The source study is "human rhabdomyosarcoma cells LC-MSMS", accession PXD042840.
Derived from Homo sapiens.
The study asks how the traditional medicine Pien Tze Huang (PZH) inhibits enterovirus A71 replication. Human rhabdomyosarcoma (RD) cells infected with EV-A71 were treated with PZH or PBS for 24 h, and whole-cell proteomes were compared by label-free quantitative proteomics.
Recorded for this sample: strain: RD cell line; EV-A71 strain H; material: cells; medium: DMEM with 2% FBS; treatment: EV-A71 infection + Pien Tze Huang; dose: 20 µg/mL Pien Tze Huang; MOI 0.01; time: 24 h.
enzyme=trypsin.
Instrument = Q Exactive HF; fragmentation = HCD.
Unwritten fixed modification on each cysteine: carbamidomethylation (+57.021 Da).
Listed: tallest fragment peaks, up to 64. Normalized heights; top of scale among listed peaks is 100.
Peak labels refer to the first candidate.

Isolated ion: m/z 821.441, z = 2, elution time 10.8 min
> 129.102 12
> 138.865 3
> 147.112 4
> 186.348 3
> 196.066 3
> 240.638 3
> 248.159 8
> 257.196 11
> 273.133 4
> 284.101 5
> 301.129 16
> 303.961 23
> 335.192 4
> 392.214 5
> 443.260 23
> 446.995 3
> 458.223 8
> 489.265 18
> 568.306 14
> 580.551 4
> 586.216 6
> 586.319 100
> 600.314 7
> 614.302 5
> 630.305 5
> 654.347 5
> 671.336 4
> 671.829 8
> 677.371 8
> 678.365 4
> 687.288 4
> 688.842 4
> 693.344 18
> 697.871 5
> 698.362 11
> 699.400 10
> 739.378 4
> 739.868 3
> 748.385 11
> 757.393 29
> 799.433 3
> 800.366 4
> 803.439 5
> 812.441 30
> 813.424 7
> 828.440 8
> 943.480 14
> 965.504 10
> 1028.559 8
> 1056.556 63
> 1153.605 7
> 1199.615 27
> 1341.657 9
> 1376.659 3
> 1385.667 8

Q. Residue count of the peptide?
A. 15 residues in total.

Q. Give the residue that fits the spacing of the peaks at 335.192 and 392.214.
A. The gap is 57.022, which matches glycine (G), residue mass 57.021.

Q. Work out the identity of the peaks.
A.
mz,ion
147.112,y1
248.159,y2
335.192,y3
392.214,y4
489.265,y5
586.319,y6
699.400,y7
828.440,y8
965.504,y9
1199.615,y11
600.314,y11^2
1385.667,y13
693.344,y13^2
757.393,y14^2
257.196,b2
443.260,b4
677.371,b6
943.480,b8
1056.556,b9
1153.605,b10
654.347,b12^2
748.385,b14^2
129.102,y1-18
568.306,y6-18
739.378,b14-18^2
739.868,b14-17^2
1028.559,a9
812.441,prec-18^2
614.302,internal PHHEL

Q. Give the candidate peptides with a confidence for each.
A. KKGEPHHELPPGSTK
Certainty: high, 99%